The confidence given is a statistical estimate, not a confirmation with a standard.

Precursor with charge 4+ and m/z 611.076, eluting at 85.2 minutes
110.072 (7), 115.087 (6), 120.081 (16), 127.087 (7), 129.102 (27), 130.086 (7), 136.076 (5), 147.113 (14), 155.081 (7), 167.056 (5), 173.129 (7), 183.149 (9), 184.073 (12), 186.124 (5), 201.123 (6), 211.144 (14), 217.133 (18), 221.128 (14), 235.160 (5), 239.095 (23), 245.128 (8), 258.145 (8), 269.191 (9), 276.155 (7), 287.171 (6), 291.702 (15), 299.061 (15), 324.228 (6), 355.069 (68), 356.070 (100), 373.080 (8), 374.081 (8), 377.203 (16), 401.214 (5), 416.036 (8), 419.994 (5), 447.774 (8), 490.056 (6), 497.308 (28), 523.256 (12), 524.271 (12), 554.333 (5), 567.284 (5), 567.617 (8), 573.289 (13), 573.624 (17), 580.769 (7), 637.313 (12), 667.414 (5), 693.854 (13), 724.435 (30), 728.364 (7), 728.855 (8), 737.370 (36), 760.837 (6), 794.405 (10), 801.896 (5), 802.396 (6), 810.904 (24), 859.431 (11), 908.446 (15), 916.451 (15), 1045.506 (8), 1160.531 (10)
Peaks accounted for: [(147.113, "y(1)"), (276.155, "y(2)"), (377.203, "y(3)"), (524.271, "y(4)"), (794.405, "y(7)"), (908.446, "y(8)"), (1045.506, "y(9)"), (523.256, "y(9) 2+"), (1160.531, "y(10)"), (580.769, "y(10) 2+"), (637.313, "y(11) 2+"), (693.854, "y(12) 2+"), (810.904, "y(14) 2+"), (859.431, "y(15) 2+"), (573.289, "y(15) 3+"), (916.451, "y(17) 2+"), (287.171, "b(3)"), (497.308, "b(5)"), (667.414, "b(7)"), (724.435, "b(8)"), (129.102, "y(1)-H2O"), (130.086, "y(1)-NH3"), (258.145, "y(2)-H2O"), (728.364, "y(13)-H2O 2+"), (728.855, "y(13)-NH3 2+"), (801.896, "y(14)-H2O 2+"), (802.396, "y(14)-NH3 2+"), (127.087, "internal-GP-CO"), (155.081, "internal-GP"), (173.129, "internal-SL-CO"), (183.149, "internal-PL-CO"), (186.124, "internal-GK"), (201.123, "internal-SL"), (211.144, "internal-PL"), (217.133, "internal-PF-CO"), (245.128, "internal-PF"), (324.228, "internal-PLI"), (110.072, "immonium H"), (120.081, "immonium F"), (573.624, "y(15) 3+ isotope")]
Putative peptide: TGKPLIGGPFSLLDHNGNVFTEK, 99%
Mods: none
Chemical formula: C111H173N29O33
Monoisotopic mass: 2440.2751 Da
Share of listed intensity explained: 55%
Species: Phaffia rhodozyma
Order not fixed by the main ion series: T1-K3, P4-L5, F10-S11, G17-V19

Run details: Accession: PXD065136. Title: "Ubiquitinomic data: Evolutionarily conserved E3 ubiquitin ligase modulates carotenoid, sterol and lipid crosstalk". The sample originates from Phaffia rhodozyma. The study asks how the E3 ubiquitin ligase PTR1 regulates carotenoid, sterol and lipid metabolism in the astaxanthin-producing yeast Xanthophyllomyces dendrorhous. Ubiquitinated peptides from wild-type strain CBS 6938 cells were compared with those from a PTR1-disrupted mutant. The sample: strain: CBS 6938; material: cells; time: 12 h culture; extract: K-ε-GG ubiquitin remnant peptide enrichment. The digesting enzyme was trypsin. Acquisition details: instrument Q Exactive HF-X, fragmentation HCD.